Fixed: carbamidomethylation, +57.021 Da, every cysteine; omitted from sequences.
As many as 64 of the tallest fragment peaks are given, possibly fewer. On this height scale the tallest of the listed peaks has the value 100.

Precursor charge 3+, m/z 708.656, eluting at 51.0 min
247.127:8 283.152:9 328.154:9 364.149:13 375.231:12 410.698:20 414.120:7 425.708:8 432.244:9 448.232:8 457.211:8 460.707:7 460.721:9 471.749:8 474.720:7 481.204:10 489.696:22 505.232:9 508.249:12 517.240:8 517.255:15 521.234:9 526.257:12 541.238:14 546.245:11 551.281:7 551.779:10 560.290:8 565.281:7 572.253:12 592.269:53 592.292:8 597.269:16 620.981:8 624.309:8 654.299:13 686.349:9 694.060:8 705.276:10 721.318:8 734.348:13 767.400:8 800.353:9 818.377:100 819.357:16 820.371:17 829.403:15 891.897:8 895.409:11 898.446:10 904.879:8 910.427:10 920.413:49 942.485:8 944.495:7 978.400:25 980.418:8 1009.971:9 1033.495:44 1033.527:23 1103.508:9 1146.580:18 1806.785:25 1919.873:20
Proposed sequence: GFLTDRDDILCPECGKDI
Confidence: near certain, 99%
Mods: only the fixed ones
Molecular formula: C89H142N24O32S2
Explained intensity: 51%
Bond coverage: 11 of 17
Observed mass: 2122.946 Da
Assigned peaks: y2+ = 247.127; y3+ = 375.231; y4+ = 432.244; y5+ = 592.269; y6+ = 721.318; y7+ = 818.377; y8+ = 978.400; y8++ = 489.696; y9++ = 546.245; y15+ = 1806.785; y16+ = 1919.873; b8+ = 920.413; b8++ = 460.707; b9+ = 1033.495; b9++ = 517.255; b10+ = 1146.580; y7-H2O+ = 800.353; b9-H2O++ = 508.249; b10-NH3++ = 565.281; internal PECGK = 572.253

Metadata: Sample details: extract: PBS wash with protease inhibitors. The digesting enzyme was trypsin. Mass spectrometer used: timsTOF Pro.